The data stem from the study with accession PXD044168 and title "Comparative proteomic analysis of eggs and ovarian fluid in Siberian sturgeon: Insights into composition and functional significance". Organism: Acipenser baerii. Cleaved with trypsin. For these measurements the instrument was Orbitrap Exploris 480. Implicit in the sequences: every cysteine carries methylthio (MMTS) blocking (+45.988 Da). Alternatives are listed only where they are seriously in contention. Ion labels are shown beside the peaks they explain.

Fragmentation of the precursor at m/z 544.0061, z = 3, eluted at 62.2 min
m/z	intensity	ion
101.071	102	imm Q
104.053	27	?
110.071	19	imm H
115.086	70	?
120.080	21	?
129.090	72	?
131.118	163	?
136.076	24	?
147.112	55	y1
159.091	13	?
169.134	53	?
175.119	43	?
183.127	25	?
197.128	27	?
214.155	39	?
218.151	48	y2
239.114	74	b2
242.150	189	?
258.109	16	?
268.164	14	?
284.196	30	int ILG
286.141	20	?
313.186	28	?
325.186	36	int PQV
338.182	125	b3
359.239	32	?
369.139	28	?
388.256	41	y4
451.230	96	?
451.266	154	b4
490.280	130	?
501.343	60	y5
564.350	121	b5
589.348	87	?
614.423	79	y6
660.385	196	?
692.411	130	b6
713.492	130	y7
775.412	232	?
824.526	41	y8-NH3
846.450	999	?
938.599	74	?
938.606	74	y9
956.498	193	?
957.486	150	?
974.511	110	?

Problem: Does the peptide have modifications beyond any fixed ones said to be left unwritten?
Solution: No.

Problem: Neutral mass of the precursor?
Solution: 1628.996 Da, which is the difference m/z − 1.00728 multiplied by 3.

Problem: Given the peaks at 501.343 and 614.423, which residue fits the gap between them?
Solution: The gap comes to 113.080. The residue that fits is leucine or isoleucine (L/I), residue mass 113.084.

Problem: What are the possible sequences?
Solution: THVLLQPQVILGIAK, 99%
Further peaks fit a co-eluting peptide: IQADAVMALR, 2+, precursor 544.30. Ions: y1 175.119, b2 242.150, b3 313.186, y3 359.239, y4 490.280, y5 589.348, y6 660.385, y7 775.412, y8 846.450, y9 974.511